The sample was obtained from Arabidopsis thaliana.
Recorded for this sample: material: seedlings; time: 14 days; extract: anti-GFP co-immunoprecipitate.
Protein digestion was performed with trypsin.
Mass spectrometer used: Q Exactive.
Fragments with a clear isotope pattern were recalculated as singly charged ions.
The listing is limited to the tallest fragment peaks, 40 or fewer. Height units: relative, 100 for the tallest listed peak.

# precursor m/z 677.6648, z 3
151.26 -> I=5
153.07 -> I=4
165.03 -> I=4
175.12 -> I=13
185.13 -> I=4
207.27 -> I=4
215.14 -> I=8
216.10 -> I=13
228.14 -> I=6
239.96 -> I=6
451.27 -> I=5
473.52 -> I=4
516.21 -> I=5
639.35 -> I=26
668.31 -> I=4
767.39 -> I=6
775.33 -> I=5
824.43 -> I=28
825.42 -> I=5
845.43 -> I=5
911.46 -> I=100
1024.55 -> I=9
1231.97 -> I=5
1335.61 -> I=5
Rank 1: TNDNAYINTLSGQTSYLR
Assignment confidence: good, 90%
Calculated monoisotopic mass: 2029.9705 Da | Share of listed intensity explained: 78% | Backbone bonds with an ion: 8 of 17 | Observed mass: 2029.973 Da | Order taken from the database: T1-N2, D3-A5, Y6-T9, G12-Q13, T14-S15, Y16-L17
Annotated peaks: y1 = 175.12; y3 = 451.27; y5 = 639.35; y7 = 824.43; y8 = 911.46; y9 = 1024.55; b2 = 216.10; b5 = 516.21; b7-NH3 = 775.33; internal TL = 215.14; internal IN = 228.14